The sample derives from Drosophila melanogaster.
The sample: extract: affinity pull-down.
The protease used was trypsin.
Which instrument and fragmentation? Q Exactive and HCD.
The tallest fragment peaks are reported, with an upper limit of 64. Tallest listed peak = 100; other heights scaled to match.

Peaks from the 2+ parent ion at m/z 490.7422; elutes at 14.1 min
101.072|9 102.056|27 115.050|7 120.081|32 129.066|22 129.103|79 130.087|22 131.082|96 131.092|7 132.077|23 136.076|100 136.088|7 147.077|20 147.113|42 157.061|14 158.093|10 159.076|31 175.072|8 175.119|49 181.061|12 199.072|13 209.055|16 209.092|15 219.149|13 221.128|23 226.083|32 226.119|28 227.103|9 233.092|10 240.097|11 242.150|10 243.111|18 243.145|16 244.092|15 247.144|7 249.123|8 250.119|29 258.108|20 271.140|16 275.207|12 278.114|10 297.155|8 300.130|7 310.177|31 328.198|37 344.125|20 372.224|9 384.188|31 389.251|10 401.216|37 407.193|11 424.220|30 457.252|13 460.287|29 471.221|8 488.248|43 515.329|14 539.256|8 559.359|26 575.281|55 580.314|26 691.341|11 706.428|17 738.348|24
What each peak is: [(147.113, "y1"), (310.177, "y2"), (424.220, "y3"), (580.314, "y5"), (159.076, "b2"), (129.103, "y1-H2O"), (130.087, "y1-NH3"), (407.193, "y3-NH3"), (691.341, "y6-NH3"), (539.256, "b6-H2O"), (131.082, "a2"), (271.140, "internal-GVN"), (300.130, "internal-NQG"), (101.072, "imm Q"), (136.076, "imm Y")]
Rank 1: SANQGVNYK, probability 98%
Mods: none
Elemental formula: C41H65N13O15
Calculated mass: 979.4723 Da
Mass error: -2.5 ppm
Intensity explained: 36%
Backbone bonds with an ion: 5 of 8
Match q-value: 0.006
Observed mass: 979.470 Da
Residues whose order the peaks leave open: S1-A2, N3-Q4, G5-V6